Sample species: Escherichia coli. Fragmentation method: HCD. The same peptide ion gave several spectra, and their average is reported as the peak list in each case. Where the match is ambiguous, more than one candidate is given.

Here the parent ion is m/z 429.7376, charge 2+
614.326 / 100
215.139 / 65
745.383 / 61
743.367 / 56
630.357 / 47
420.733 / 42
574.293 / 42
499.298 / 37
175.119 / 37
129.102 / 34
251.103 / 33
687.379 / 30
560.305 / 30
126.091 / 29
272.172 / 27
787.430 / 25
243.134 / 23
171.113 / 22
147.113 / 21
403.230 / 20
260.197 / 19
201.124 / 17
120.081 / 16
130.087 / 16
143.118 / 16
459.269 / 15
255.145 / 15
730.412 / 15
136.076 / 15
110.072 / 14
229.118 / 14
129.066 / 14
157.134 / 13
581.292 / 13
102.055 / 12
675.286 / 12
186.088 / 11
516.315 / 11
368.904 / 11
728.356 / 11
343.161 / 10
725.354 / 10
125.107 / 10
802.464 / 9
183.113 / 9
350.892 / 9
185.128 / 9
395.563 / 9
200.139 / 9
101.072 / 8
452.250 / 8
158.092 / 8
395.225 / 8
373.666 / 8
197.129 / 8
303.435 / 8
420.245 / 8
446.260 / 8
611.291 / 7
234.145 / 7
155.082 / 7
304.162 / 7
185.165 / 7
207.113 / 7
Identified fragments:
y1+: 147.113
y2+: 260.197
y4+: 446.260
y5+: 560.305
y7+: 730.412
y8+: 787.430
b2+: 129.066
b3+: 186.088
y1-H2O+: 129.102
y1-NH3+: 130.087
a2+: 101.072
a3+: 158.092
precursor-H2O++: 420.733
Peptide: AGGLNADLK
Match confidence: high
Formula: C36H63N11O13
Monoisotopic mass: 857.4607 Da
Cleavages seen: 7 of 8
Residues whose order the peaks leave open: A6-D7